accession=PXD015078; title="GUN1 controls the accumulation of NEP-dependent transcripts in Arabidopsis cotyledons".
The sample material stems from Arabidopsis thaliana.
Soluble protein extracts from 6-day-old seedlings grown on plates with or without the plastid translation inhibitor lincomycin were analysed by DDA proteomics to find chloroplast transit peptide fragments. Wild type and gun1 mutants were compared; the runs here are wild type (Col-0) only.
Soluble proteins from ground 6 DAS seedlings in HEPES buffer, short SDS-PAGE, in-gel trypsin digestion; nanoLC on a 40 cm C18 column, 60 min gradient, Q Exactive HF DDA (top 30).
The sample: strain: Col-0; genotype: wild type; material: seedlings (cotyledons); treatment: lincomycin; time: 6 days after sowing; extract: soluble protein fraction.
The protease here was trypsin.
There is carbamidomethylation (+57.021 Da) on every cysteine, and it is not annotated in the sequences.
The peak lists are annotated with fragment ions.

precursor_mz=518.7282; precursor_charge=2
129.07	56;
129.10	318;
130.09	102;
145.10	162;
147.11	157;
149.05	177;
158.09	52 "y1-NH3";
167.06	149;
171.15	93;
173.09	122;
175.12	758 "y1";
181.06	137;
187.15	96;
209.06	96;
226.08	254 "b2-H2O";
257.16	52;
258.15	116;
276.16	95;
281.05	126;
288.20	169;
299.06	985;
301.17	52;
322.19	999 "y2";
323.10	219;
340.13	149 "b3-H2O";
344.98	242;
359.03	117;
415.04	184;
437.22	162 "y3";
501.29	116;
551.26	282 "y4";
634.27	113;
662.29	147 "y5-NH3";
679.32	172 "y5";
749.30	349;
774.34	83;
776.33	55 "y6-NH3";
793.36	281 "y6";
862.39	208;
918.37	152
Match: ENNQNDFR
Confidence in the match: almost certain, 99%
PTMs: none; Backbone bonds with an ion: 6 of 7; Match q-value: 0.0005